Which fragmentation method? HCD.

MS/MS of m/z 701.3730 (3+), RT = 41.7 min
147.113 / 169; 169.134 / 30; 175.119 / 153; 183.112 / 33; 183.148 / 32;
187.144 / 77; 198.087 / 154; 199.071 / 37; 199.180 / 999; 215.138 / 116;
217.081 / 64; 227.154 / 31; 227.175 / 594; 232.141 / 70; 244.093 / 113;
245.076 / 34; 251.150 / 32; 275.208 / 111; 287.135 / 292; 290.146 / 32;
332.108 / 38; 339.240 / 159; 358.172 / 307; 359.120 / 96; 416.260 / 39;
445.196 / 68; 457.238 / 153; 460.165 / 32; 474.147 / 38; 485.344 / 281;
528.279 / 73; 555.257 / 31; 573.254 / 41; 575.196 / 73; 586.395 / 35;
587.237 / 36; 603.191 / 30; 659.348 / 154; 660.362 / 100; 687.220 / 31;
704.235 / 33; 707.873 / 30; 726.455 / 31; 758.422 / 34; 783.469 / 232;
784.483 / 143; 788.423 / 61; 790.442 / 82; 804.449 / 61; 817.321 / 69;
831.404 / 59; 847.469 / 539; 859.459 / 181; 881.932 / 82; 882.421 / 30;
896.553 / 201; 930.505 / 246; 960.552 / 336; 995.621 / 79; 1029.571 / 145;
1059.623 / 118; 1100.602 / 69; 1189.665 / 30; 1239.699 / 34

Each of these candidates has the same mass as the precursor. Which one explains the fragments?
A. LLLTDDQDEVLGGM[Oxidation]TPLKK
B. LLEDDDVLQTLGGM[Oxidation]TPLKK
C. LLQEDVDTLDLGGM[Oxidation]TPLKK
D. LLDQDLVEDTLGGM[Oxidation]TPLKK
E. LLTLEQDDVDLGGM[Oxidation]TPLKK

Candidate A.

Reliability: 99%
Annotation: 147.113 = y1; 187.144 = int(LT-CO); 199.071 = int(TD-H2O); 199.180 = a2; 215.138 = int(LT); 217.081 = int(TD); 227.175 = b2; 244.093 = int(DQ); 245.076 = int(DE); 275.208 = y2; 332.108 = int(TDD); 339.240 = int(PLK); 359.120 = int(DDQ); 445.196 = int(LTDD); 460.165 = int(TDDQ); 474.147 = int(DDQD); 485.344 = y4; 586.395 = y5; 707.873 = y13-NH3++; 726.455 = y7-CH4SO; 783.469 = y8-CH4SO; 790.442 = y7; 831.404 = y15++; 847.469 = y8; 881.932 = y16++; 896.553 = y9-CH4SO; 960.552 = y9; 995.621 = y10-CH4SO; 1059.623 = y10; 1239.699 = y12-CH4SO